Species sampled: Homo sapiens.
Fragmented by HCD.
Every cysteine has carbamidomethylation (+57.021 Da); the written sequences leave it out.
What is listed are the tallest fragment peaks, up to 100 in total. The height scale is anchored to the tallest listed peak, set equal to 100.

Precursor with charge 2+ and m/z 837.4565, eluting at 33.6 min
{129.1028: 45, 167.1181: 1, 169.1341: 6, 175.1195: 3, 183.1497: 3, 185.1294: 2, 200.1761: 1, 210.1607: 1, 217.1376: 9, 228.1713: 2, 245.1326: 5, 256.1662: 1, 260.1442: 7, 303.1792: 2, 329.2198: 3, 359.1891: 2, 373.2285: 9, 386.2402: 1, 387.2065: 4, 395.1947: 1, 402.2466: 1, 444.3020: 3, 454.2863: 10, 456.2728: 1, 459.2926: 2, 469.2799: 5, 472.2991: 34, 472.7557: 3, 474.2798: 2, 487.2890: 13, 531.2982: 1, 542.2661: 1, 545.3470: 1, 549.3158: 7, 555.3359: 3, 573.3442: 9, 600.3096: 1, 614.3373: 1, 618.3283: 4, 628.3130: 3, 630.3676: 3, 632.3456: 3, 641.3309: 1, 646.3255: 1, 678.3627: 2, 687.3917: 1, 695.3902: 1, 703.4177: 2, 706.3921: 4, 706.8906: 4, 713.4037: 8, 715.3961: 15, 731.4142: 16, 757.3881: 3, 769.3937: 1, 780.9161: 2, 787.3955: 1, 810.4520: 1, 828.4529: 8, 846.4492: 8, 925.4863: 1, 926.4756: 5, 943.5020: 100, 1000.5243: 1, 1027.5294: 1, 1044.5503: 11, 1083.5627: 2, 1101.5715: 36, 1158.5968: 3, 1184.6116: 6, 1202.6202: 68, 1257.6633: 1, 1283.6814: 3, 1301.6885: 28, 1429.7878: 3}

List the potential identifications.
IMKVTGTPPAEFVQR
Match confidence: near certain
Runners-up: n/a

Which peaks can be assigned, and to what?
175.1195 is y1+; 303.1792 is y2+; 402.2466 is y3+; 549.3158 is y4+; 678.3627 is y5+; 846.4492 is y7+; 943.5020 is y8+; 1044.5503 is y9+; 1101.5715 is y10+; 1202.6202 is y11+; 1301.6885 is y12+; 1429.7878 is y13+; 715.3961 is y13++; 780.9161 is y14++; 245.1326 is b2+; 373.2285 is b3+; 472.2991 is b4+; 573.3442 is b5+; 630.3676 is b6+; 731.4142 is b7+; 925.4863 is y8-H2O+; 926.4756 is y8-NH3+; 1027.5294 is y9-NH3+; 1083.5627 is y10-H2O+; 1184.6116 is y11-H2O+; 1283.6814 is y12-H2O+; 706.3921 is y13-H2O++; 454.2863 is b4-H2O+; 555.3359 is b5-H2O+; 713.4037 is b7-H2O+; 810.4520 is b8-H2O+; 217.1376 is a2+; 444.3020 is a4+; 545.3470 is a5+; 703.4177 is a7+; 200.1761 is int(KV-CO); 228.1713 is int(KV); 260.1442 is int(MK); 329.2198 is int(KVT); 386.2402 is int(KVTG); 395.1947 is int(PPAE); 542.2661 is int(PPAEF); 641.3309 is int(PPAEFV); 706.8906 is y13-H2O++ 13C